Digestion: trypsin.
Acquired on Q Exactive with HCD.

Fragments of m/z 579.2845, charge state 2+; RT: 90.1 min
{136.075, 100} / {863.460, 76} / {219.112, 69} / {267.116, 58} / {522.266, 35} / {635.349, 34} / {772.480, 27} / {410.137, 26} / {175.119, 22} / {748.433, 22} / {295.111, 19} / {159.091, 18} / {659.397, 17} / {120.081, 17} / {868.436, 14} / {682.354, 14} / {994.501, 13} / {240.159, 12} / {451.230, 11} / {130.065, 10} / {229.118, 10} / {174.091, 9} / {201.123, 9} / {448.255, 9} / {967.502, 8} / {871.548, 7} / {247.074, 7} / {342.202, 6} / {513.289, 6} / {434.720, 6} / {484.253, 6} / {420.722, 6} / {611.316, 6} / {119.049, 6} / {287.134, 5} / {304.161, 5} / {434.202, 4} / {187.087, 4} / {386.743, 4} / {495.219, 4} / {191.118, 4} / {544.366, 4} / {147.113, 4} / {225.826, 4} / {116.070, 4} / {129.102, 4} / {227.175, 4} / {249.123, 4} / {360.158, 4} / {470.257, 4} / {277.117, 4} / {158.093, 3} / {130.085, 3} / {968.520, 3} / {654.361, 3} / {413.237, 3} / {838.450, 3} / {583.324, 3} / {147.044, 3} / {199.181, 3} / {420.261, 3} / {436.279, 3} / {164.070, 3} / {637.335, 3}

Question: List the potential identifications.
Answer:
  YMDLLAFER | 0.99

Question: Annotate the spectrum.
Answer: y1 +R 175.119, y2 +E 304.161, y3 +F 451.230, y4 +A 522.266, y5 +L 635.349, y6 +L 748.433, y7 +D 863.460, y8 +M 994.501, b2 +YM 295.111, b3 +D 410.137, y1-NH3 158.093, y2-NH3 287.134, y3-NH3 434.202, a2 267.116, internal AF-CO 191.118, internal LL-CO 199.181, internal DL-CO 201.123, internal AF 219.112, internal LL 227.175, internal DL 229.118, internal MD 247.074, internal FE-CO 249.123, internal FE 277.117, internal DLL 342.202, internal MDL 360.158, internal DLLA 413.237, imm. F 120.081, imm. Y 136.075

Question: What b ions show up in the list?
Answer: b2 and b3.

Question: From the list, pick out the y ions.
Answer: y1, y2, y3, y4, y5, y6, y7 and y8.